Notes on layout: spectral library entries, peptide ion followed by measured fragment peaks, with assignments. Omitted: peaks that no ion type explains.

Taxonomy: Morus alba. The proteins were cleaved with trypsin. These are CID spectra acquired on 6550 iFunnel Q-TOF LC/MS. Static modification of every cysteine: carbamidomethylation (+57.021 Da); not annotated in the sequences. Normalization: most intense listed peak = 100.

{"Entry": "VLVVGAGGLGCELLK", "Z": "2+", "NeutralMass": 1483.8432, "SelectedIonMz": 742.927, "ms2": [[72.079, 19, "immonium V"], [86.096, 31, "immonium L/I"], [185.163, 41, "a2"], [213.159, 100, "b2"], [312.230, 50, "b3"], [403.160, 14, "internal CEL"], [411.294, 51, "b4"], [539.360, 14, "b6"], [578.319, 16, "y12-H2O++"], [587.312, 38, "y12++"], [596.375, 12, "b7"], [627.838, 17, "y13-H2O++"], [636.845, 22, "y13++"], [693.402, 25, "y14++"], [719.373, 53, "y6"], [734.422, 13, "precursor-NH3++"], [889.470, 18, "y8"], [946.507, 61, "y9"], [1017.536, 13, "y10"], [1074.558, 47, "y11"], [1173.619, 21, "y12"], [1272.677, 26, "y13"]]}
Confidence: 0.99

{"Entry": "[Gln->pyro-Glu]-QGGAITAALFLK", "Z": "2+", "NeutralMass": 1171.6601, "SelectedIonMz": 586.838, "ms2": [[86.097, 80, "immonium L/I"], [129.101, 11, "y1-H2O"], [130.088, 17, "y1-NH3"], [244.128, 8, "internal TAA"], [260.197, 18, "y2"], [269.125, 54, "a4"], [297.118, 80, "b4"], [357.212, 10, "internal AITA"], [382.208, 100, "a5"], [403.229, 13, "internal AALF"], [407.258, 25, "y3"], [410.200, 15, "b5"], [438.776, 9, "y8++"], [582.286, 6, "b7"], [591.381, 14, "y5"], [662.422, 44, "y6"], [763.470, 92, "y7"], [876.551, 13, "y8"]]}
Confidence: 0.99

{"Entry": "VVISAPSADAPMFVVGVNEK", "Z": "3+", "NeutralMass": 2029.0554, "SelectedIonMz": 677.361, "ms2": [[70.064, 45, "immonium P"], [72.079, 91, "immonium V"], [84.082, 14, "immonium K-NH3"], [86.097, 74, "immonium L/I"], [120.079, 76, "immonium F"], [147.111, 21, "y1"], [171.148, 15, "a2"], [199.142, 100, "b2"], [258.147, 16, "y2-H2O"], [312.227, 22, "b3"], [372.710, 15, "y7++"], [390.193, 31, "y3"], [442.188, 32, "internal PSADA"], [452.287, 12, "b5-H2O"], [470.294, 15, "b5"], [489.271, 17, "y4"], [546.289, 65, "y5"], [551.793, 13, "y10-NH3++"], [560.295, 40, "y10++"], [645.354, 65, "y6"], [744.419, 33, "y7"], [780.890, 30, "y15++"], [840.442, 14, "b9"], [891.495, 37, "y8"], [893.464, 15, "b10-H2O"], [911.487, 13, "b10"], [1119.582, 14, "y10"], [1120.595, 16, "y10 iso1"], [1305.651, 14, "y12"]]}
Confidence: 0.99

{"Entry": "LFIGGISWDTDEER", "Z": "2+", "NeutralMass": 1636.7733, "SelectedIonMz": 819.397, "ms2": [[86.096, 100, "immonium L/I"], [120.080, 33, "immonium F"], [159.089, 21, "immonium W"], [175.118, 16, "y1"], [233.164, 61, "a2"], [261.159, 62, "b2"], [374.243, 40, "b3"], [431.261, 18, "b4"], [433.197, 14, "y3"], [488.288, 23, "b5"], [548.235, 15, "y4"], [649.276, 13, "y5"], [689.321, 33, "y12++"], [762.849, 13, "y13++"], [764.299, 28, "y6"], [810.385, 23, "precursor-H2O++"], [950.383, 32, "y7"], [989.502, 17, "b9"], [1037.414, 71, "y8"], [1150.490, 11, "y9"], [1207.512, 26, "y10"], [1246.531, 9, "y11-H2O"], [1264.538, 31, "y11"], [1377.625, 20, "y12"]]}
Confidence: 0.99

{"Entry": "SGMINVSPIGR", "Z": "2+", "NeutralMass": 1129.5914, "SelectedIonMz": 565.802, "ms2": [[72.078, 13, "immonium V"], [86.096, 37, "immonium L/I"], [104.052, 100, "immonium M"], [215.112, 15, "y2-NH3"], [276.099, 61, "b3"], [389.184, 54, "b4"], [419.742, 22, "y8-NH3++"], [442.268, 34, "y4"], [458.237, 12, "internal MINV"], [486.201, 9, "b5-NH3"], [493.769, 28, "y9++"], [511.293, 22, "y5-H2O"], [529.311, 57, "y5"], [585.272, 17, "b6-NH3"], [602.293, 29, "b6"], [628.375, 36, "y6"], [689.319, 12, "b7"], [742.420, 71, "y7"], [855.508, 36, "y8"]]}
Confidence: 0.99